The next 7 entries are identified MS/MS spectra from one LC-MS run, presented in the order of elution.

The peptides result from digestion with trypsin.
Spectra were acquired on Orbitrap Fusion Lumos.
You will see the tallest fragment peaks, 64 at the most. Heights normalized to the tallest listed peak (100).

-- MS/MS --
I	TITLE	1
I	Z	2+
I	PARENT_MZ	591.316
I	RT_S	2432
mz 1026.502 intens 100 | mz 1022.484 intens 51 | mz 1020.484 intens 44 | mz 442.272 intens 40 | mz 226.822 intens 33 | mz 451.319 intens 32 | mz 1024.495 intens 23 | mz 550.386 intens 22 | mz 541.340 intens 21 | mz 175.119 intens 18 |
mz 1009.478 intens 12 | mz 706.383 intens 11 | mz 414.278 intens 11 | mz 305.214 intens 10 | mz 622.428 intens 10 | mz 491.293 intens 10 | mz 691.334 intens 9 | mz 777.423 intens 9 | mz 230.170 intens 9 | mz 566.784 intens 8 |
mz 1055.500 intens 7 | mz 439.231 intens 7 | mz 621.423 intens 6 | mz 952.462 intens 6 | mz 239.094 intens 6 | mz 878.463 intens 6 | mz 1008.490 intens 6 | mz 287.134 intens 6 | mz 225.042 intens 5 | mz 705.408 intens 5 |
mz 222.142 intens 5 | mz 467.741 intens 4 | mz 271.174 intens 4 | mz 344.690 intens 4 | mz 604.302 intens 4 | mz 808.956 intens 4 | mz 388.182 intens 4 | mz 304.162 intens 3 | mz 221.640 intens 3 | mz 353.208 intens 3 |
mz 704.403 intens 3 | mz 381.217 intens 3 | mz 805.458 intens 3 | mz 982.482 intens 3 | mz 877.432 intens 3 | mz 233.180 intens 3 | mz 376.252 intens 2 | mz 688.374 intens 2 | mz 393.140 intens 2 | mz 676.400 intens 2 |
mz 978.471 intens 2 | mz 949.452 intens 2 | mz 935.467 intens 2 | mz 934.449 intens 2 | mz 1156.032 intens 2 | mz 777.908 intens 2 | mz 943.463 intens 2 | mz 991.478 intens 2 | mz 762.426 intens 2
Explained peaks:
ion	m/z
y1+	175.119
y2-NH3+	287.134
y2+	304.162
whole tag	305.214
y3-NH3+	388.182
b1+	491.293
y5+	604.302
b3-H2O+	688.374
y6+	691.334
b3+	706.383
b4+	777.423
b5+	878.463
Match: (+304.21)-WSQATER - 0.90

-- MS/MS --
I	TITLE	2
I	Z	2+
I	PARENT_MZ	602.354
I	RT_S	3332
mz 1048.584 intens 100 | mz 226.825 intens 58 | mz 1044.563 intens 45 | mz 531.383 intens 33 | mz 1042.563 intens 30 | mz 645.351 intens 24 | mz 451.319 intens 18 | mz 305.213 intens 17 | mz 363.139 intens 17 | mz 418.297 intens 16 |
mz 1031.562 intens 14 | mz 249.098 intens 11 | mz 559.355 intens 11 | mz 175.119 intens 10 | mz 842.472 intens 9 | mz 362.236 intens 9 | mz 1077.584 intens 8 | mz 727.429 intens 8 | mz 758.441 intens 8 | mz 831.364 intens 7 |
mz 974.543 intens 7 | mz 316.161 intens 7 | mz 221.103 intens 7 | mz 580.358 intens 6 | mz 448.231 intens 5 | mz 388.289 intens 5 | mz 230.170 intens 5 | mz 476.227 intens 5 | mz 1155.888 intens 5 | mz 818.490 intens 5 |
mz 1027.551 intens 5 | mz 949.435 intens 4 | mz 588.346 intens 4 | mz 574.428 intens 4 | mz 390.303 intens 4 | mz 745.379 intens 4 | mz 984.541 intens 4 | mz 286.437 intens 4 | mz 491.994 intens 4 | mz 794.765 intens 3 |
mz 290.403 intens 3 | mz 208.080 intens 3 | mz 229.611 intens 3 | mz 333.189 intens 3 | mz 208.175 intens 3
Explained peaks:
ion	m/z
y1+	175.119
whole tag	305.213
y3-NH3+	316.161
y3+	333.189
b1+	362.236
y5+	559.355
b4+	645.351
b5+	758.441
y8+	842.472
Match: (+304.21)-GPGELLGTR - 0.90

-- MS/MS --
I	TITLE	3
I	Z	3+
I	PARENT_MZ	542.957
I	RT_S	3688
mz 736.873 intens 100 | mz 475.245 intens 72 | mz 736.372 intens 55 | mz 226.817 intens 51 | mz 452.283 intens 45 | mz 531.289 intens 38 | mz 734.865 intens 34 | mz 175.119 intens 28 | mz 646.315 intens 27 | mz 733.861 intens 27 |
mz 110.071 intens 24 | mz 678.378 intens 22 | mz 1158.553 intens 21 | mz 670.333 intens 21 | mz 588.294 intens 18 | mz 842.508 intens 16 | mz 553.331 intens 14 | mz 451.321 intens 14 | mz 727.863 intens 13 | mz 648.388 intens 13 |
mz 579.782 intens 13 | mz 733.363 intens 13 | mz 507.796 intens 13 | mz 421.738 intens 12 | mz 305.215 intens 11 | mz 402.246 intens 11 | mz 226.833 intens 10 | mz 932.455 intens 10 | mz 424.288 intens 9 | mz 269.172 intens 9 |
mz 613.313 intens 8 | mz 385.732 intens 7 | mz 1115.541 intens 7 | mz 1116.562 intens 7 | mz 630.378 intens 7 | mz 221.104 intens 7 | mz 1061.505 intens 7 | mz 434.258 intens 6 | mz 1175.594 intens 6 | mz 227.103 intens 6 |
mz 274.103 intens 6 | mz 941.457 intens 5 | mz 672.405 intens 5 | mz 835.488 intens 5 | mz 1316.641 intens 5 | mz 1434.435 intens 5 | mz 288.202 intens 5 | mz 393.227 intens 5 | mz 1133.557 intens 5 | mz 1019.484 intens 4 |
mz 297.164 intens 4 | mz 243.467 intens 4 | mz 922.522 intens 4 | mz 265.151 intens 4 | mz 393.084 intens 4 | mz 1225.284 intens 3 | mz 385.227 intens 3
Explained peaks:
ion	m/z
y1+	175.119
y2+	288.202
whole tag	305.215
y3+	402.246
a1+	424.288
b1+	452.283
y7++	475.245
y4+	531.289
y9-NH3++	579.782
y9++	588.294
b7++	613.313
y5+	646.315
b8++	670.333
b3+	678.378
y7-NH3+	932.455
y8-NH3+	1061.505
y9-NH3+	1158.553
Match: (+304.21)-FPEFRDENIR - 0.99

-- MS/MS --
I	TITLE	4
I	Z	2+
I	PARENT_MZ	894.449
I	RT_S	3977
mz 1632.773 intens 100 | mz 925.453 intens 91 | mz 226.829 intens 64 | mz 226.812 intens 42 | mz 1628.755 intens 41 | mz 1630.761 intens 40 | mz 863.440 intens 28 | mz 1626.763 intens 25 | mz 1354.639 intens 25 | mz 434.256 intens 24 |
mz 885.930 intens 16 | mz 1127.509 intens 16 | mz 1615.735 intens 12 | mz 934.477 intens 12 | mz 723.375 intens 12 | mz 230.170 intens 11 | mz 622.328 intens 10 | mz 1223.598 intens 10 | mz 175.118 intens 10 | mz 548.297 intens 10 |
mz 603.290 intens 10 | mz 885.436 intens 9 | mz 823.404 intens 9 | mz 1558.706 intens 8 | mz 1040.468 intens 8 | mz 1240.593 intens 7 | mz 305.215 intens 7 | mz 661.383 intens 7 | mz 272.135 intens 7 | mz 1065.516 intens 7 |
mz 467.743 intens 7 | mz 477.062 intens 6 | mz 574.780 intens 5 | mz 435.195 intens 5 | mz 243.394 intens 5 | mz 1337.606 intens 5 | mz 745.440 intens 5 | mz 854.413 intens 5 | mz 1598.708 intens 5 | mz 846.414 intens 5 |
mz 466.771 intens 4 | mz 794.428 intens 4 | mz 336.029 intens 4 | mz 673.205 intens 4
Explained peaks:
ion	m/z
y1+	175.118
y2-NH3+	272.135
whole tag	305.215
b1+	434.256
y3-NH3+	435.195
b2+	548.297
y5+	622.328
b3+	661.383
y6+	723.375
b5-NH3+	846.414
y7+	854.413
b5+	863.440
parent-H2O++	885.436
parent-NH3++	885.930
y8+	925.453
b6+	934.477
b7+	1065.516
y10+	1127.509
y11+	1240.593
y12-NH3+	1337.606
y12+	1354.639
Match: (+304.21)-ENISDAMTGLYNR - 0.99

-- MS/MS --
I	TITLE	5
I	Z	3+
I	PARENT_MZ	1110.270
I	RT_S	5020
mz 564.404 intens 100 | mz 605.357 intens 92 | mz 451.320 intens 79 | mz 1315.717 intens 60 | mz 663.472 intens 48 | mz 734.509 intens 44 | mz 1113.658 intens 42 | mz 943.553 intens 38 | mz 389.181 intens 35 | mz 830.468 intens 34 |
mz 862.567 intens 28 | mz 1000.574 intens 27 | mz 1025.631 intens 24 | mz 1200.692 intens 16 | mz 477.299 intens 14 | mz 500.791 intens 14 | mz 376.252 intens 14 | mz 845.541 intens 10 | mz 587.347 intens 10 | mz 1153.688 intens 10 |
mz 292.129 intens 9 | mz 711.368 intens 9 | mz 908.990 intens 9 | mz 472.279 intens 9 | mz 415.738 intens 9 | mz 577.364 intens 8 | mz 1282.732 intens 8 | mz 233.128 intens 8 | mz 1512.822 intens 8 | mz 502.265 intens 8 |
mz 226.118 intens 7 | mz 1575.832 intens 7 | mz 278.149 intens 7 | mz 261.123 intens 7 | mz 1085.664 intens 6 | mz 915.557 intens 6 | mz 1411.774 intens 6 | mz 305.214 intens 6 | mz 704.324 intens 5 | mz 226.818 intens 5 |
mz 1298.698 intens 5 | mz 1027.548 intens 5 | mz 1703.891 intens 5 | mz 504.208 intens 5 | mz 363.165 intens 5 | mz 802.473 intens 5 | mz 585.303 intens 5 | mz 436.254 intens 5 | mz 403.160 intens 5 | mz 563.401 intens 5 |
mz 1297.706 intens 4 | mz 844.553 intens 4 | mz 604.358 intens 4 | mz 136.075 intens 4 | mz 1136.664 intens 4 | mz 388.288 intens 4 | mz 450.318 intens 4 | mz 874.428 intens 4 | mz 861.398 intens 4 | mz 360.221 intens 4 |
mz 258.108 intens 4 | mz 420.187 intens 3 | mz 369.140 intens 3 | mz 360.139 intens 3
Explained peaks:
ion	m/z
immonium Y	136.075
int QP	226.118
int PY-CO	233.128
int EQ	258.108
int PY	261.123
int YQ	292.129
whole tag	305.214
int TEE	360.139
int YQA	363.165
b1+	376.252
int PYQ	389.181
int QYQ	420.187
y1+	451.320
b2+	477.299
int PYQL	502.265
int DPYQ	504.208
y2+	564.404
a3+	577.364
b3-H2O+	587.347
b3+	605.357
y3+	663.472
y4+	734.509
a5+	802.473
b5+	830.468
y5-NH3+	845.541
y5+	862.567
a6+	915.557
b6+	943.553
b7+	1000.574
y6+	1025.631
a8+	1085.664
b8+	1113.658
y7-NH3+	1136.664
y7+	1153.688
b9+	1200.692
y8+	1282.732
b10-H2O+	1297.706
b10-NH3+	1298.698
b10+	1315.717
y9+	1411.774
y10+	1512.822
b12+	1575.832
b13+	1703.891
Match: (+304.21)-ATQPQLGISDPYQLTEEQYQAVLK(+304.21) - 0.99

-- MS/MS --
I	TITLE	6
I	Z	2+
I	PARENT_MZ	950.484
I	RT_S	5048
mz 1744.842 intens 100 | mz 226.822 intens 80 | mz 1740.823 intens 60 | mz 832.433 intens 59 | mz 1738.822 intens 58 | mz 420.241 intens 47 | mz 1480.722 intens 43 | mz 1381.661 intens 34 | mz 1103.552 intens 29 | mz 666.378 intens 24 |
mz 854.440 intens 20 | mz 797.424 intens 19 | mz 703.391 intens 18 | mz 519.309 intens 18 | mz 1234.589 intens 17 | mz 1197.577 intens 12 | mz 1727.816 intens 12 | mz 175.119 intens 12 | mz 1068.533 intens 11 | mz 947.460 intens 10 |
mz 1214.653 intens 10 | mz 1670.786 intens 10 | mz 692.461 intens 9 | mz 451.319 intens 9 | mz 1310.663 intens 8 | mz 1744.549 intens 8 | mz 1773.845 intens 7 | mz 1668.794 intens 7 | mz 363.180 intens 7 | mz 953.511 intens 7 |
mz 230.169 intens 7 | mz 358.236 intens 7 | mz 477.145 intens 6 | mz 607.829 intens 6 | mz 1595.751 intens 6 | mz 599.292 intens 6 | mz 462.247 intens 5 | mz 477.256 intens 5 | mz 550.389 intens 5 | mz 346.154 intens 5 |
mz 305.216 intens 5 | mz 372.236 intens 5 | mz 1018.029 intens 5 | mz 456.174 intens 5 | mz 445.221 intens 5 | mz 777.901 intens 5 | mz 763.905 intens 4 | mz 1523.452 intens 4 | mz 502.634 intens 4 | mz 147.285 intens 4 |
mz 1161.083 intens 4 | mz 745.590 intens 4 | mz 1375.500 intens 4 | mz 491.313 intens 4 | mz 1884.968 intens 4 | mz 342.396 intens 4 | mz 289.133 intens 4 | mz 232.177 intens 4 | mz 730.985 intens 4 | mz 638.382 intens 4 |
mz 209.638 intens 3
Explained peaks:
ion	m/z
y1+	175.119
y2-NH3+	289.133
whole tag	305.216
y3-NH3+	346.154
y3+	363.180
b1+	420.241
y4-NH3+	445.221
y4+	462.247
a2+	491.313
b2+	519.309
a3+	638.382
b3+	666.378
y6+	703.391
b4+	797.424
y7+	832.433
b5+	854.440
y8+	947.460
b6+	953.511
b7+	1068.533
y10+	1103.552
b8+	1197.577
y11+	1234.589
b9+	1310.663
y12+	1381.661
y13+	1480.722
Match: (+304.21)-DVFMGVDELQVGMR - 0.99

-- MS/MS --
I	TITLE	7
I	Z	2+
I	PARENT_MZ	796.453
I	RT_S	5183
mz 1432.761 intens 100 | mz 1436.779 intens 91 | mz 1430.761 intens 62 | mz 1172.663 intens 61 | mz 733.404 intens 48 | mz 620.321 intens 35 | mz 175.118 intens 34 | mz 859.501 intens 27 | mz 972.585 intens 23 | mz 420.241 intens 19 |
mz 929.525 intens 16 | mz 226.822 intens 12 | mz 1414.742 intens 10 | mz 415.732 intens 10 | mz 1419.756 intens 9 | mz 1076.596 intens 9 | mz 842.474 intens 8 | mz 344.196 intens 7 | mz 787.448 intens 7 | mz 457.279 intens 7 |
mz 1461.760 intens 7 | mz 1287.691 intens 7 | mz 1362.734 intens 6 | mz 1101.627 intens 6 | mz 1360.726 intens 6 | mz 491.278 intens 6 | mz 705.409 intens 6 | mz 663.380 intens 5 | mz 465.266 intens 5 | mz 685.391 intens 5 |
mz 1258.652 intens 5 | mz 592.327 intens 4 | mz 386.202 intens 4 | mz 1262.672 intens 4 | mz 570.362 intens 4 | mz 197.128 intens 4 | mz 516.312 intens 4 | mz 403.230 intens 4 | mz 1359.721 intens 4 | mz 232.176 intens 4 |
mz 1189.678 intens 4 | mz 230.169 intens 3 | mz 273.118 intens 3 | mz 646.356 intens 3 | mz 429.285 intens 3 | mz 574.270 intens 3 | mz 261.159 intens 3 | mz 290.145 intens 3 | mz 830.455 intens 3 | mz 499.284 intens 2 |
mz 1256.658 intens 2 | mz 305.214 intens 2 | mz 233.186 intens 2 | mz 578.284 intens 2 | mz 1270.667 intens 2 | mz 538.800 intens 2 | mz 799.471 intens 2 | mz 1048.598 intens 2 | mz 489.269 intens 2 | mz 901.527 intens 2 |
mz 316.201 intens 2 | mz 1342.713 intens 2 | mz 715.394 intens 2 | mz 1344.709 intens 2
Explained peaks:
ion	m/z
y1+	175.118
int PV	197.128
int FL	261.159
y2-NH3+	273.118
y2+	290.145
whole tag	305.214
int PVF	344.196
y3-NH3+	386.202
y3+	403.230
b1+	420.241
int IPVF	457.279
int FLLD	489.269
b2+	491.278
y4-NH3+	499.284
y4+	516.312
int PVFLL	570.362
a3+	592.327
b3+	620.321
y5-NH3+	646.356
y5+	663.380
int PVFLLD	685.391
a4+	705.409
b4-H2O+	715.394
b4+	733.404
parent-H2O++	787.448
b5+	830.455
y7-NH3+	842.474
y7+	859.501
a6+	901.527
b6+	929.525
y8+	972.585
a7+	1048.598
b7+	1076.596
y9+	1101.627
y10+	1172.663
b8+	1189.678
Match: (+304.21)-DAEIPVFLLDR - 0.99